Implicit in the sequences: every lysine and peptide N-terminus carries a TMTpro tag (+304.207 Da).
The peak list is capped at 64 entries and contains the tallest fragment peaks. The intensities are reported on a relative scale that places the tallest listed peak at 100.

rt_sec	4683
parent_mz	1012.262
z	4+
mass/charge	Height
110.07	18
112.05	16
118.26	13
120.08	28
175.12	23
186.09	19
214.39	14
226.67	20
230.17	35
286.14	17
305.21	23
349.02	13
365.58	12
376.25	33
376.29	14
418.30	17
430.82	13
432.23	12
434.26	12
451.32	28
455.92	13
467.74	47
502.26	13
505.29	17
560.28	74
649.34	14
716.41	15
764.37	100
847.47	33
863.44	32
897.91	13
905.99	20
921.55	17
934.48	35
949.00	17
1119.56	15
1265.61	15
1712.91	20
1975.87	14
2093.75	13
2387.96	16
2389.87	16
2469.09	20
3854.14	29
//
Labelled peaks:
| m/z | ion |
|---|---|
| 175.12 | y1 |
| 286.14 | int(DVA) |
| 305.21 | whole tag |
| 376.25 | b1 |
| 505.29 | b2 |
| 649.34 | b4 |
| 764.37 | b5 |
| 847.47 | y7 |
| 863.44 | b6 |
| 934.48 | b7 |
| 949.00 | y15++ |
| 1119.56 | b9 |
Best match: AEGSDVANAVLDGADCIMLSGETAKGDYPLEAVR
Confidence in the match: 0.90
Modifications: only the fixed ones; Theoretical neutral mass: 4045.0269 Da; Intensity explained: 36%; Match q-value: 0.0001; Protein: Pyruvate kinase PKM (PKM, P14618); Residues: 343-376; Protein's organism: Homo sapiens; Order not shown by the fragments: G3-S4, N8-A9, V10-L19, S20-D27, Y28-V33

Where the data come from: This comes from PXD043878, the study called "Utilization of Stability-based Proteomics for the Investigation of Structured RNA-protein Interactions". Organism(s): Homo sapiens. Sample details: strain: LNCaP; material: nuclear lysate. The peptides result from digestion with trypsin. Fragmentation: HCD; instrument: Orbitrap Exploris 480.